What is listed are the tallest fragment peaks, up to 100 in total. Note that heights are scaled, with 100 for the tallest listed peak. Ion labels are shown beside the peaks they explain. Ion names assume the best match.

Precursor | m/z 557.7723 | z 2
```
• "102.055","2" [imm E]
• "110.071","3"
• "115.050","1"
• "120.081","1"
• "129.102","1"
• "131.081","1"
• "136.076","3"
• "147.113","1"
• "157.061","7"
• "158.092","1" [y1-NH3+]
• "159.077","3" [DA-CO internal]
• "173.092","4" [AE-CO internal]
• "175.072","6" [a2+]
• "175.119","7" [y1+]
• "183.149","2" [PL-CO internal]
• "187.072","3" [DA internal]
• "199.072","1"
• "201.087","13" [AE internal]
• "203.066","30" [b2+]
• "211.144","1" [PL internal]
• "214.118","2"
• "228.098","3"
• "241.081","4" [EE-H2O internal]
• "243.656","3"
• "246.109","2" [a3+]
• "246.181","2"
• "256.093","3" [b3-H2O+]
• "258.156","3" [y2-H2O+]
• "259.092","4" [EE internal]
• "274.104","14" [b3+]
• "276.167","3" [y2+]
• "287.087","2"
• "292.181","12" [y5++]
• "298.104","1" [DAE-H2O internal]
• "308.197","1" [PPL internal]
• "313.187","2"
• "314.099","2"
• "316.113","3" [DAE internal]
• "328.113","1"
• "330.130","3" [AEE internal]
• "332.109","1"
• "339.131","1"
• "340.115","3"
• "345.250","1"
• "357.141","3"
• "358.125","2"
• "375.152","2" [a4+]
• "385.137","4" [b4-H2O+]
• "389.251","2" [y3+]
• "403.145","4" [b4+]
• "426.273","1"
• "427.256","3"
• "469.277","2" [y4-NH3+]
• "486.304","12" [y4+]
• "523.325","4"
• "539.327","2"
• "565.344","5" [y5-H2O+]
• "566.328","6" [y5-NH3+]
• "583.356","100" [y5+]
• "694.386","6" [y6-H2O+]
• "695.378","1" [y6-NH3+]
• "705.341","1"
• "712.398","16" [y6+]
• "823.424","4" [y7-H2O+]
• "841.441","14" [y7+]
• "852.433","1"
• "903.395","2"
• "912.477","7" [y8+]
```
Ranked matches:
* SDAEEPPLTR (prob. 99%)
Modifications: none | Chemical formula: C46H75N13O19 | Calculated monoisotopic mass: 1113.5302 Da | Precursor mass error: -0.2 ppm | Matched intensity: 83% | Cleavages seen: 8 of 9 | Observed mass: 1113.530 Da

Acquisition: Sample conditions: run type: standard. Peptide fragmentation: HCD. These are synthetic peptides, not a digest.